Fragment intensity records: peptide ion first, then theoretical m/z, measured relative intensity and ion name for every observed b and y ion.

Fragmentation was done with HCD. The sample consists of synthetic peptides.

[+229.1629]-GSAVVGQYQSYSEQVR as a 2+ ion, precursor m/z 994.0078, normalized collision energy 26
175.119 380 y1
274.187 120 y2
287.192 100 b1
374.224 190 b2
402.246 230 y3
445.261 430 b3
544.329 999 b4
618.321 110 y5
643.398 989 b5
700.419 150 b6
828.478 320 b7
868.416 140 y7
991.541 310 b8
996.474 210 y8
1119.600 240 b9
1159.538 210 y9
1287.596 140 y10
1344.618 899 y11
1369.695 140 b11
1443.686 529 y12
1542.755 220 y13
1585.770 150 b13
1613.792 110 y14

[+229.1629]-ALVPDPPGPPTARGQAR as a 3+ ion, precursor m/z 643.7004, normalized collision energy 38
175.119 30 y1
301.207 50 b1
414.291 120 b2
477.267 20 y9^2
505.778 20 y10^2
513.360 150 b3
554.305 90 y11^2
602.831 999 y12^2
725.440 220 b5

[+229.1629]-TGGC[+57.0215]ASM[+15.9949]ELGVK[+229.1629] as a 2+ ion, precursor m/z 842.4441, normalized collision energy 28
331.218 320 b1
376.276 999 y1
388.239 120 b2
445.261 100 b3
475.344 140 y2
532.366 490 y3
605.291 160 b4
645.450 290 y4
676.329 200 b5
677.339 40 y11^2
763.361 150 b6
774.492 100 y5
910.396 40 b7
921.528 40 y6
1008.560 60 y7
1039.439 110 b8
1079.597 40 y8
1152.523 110 b9
1209.544 60 b10
1239.627 30 y9
1296.649 20 y10
1308.613 110 b11
1353.670 60 y11

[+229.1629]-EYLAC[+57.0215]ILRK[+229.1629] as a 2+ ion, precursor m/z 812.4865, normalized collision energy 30
359.213 689 b1
376.276 999 y1
522.276 380 b2
532.377 120 y2
551.852 70 y7^2
624.852 320 b8^2
633.384 909 y8^2
635.360 370 b3
645.461 140 y3
706.397 330 b4
866.428 110 b5
918.576 260 y5
979.512 130 b6
989.613 519 y6
1102.697 320 y7
1248.697 529 b8
1265.760 619 y8

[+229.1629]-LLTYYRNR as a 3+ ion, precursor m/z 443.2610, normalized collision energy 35
175.119 619 y1
289.162 280 y2
304.667 40 y4^2
343.254 999 b1
386.198 170 y5^2
436.722 100 y6^2
456.338 839 b2
493.264 280 y7^2
520.311 160 b6^2
557.386 679 b3
577.332 200 b7^2
608.326 60 y4
720.449 170 b4
771.390 40 y5
872.437 100 y6
985.521 60 y7

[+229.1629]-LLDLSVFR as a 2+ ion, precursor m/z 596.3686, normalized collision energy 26
175.119 230 y1
322.187 20 y2
343.254 190 b1
456.338 60 b2
508.288 30 y4
571.365 999 b3
621.372 929 y5
684.449 50 b4
736.399 80 y6
771.481 110 b5
849.483 170 y7
870.550 180 b6
1017.618 130 b7

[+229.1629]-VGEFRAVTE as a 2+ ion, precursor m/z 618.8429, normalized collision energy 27
148.060 40 y1
249.108 360 y2
329.239 320 b1
409.740 280 b5^2
445.258 160 b6^2
494.793 280 b7^2
515.303 799 b3
545.316 559 b8^2
662.371 80 b4
722.383 999 y6
851.426 80 y7
908.447 719 y8